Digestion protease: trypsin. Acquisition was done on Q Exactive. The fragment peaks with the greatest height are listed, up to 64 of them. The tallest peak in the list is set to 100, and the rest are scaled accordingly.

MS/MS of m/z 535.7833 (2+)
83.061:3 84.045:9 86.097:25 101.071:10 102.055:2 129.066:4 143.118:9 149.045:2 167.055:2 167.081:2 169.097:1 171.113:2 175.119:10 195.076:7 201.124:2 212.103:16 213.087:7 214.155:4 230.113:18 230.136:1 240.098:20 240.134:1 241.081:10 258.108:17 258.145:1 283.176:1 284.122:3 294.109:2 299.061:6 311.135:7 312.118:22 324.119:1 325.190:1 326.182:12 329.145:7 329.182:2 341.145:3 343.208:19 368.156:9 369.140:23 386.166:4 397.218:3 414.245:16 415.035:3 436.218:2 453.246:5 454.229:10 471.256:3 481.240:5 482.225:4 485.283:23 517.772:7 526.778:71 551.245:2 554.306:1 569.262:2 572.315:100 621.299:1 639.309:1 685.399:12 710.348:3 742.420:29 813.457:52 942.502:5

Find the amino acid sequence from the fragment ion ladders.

A neutral mass of 1069.552 Da follows from the precursor at m/z 535.7833 with charge 2+.

y series (read from the C-terminus; start 19.018, water plus a proton):
y1 175.119: +156.101 = R
y3 343.208: +168.089 = a gap (could be A + P, in either order)
y4 414.245: +71.037 = A
y5 485.283: +71.038 = A
y6 572.315: +87.032 = S
y7 685.399: +113.084 = L/I
y8 742.420: +57.021 = G
y9 813.457: +71.037 = A
y10 942.502: +129.045 = E
Difference between MH+ and the last y ion: 128.06 = Q

The b ladder begins at 1.007 (a proton) and is read from the N-terminus:
b2 258.108: +257.101 = a gap (could be A + W, or C(+57.02) + P, or E + Q, in either order)
b3 329.145: +71.037 = A
b4 386.166: +57.021 = G

Sequence with mass gaps: QEAGLSAA(168.089 Da)R. Leu and Ile weigh the same, so both are written L.

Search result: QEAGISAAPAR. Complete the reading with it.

PA weighs 168.090, for the gap of 168.089.
Peptide mass: 1069.552 Da (calculated).

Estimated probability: 99%
Peak identities: y6 at 572.315; precursor-H2O++ at 526.778; y9 at 813.457; y8 at 742.420; L/I immonium at 86.097; y5 at 485.283; b4-NH3 at 369.140; b3-NH3 at 312.118; b2-H2O at 240.098; y3 at 343.208; a2 at 230.113; b2 at 258.108; y4 at 414.245; y7 at 685.399; y3-NH3 at 326.182; a1 at 101.071; b2-NH3 at 241.081; y1 at 175.119; E-H2O immonium at 84.045; internal-GI-CO at 143.118; b4-H2O at 368.156; b3-H2O at 311.135; b3 at 329.145; y10 at 942.502; b5-H2O at 481.240; b4 at 386.166; b5-NH3 at 482.225; internal-AG at 129.066; b8-H2O at 710.348; y4-NH3 at 397.218; internal-IS at 201.124; b6-NH3 at 569.262; E immonium at 102.055; internal-GI at 171.113; internal-AGIS at 329.182; y6-H2O at 554.306; internal-GIS at 258.145; b7-H2O at 639.309; internal-AAP at 240.134; internal-AP at 169.097